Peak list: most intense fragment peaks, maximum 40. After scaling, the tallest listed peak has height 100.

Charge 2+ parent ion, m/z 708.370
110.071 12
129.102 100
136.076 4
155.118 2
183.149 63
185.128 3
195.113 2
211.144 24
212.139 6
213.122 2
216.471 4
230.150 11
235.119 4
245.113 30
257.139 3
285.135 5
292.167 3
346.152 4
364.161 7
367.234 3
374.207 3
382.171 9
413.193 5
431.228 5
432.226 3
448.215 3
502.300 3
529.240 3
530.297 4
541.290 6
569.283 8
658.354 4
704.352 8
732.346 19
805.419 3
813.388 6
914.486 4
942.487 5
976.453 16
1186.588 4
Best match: TKPIYGVQFHPE [0.95]
Monoisotopic mass: 1414.7245 Da; Bond coverage: 6 of 11; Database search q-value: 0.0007; Stretches of unproven order: T1-K2, P3-I4, G6-Q8, P11-E12
Matched peaks: 245.113 -> y2; 382.171 -> y3; 529.240 -> y4; 813.388 -> y7; 976.453 -> y8; 1186.588 -> y10; 230.150 -> b2; 364.161 -> y3-H2O; 212.139 -> b2-H2O; 213.122 -> b2-NH3; 374.207 -> PIY internal; 413.193 -> QFH internal; 431.228 -> PIYG internal; 432.226 -> GVQF internal; 502.300 -> KPIY internal; 530.297 -> PIYGV internal; 658.354 -> PIYGVQ internal; 110.071 -> immonium H; 136.076 -> immonium Y

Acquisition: Sample species: Methanocaldococcus jannaschii. Sample details: material: purified recombinant glutamine amidotransferase, in-gel tryptic peptides; genotype: D110N substitution. Digest: trypsin. For these measurements the instrument was Q Exactive HF.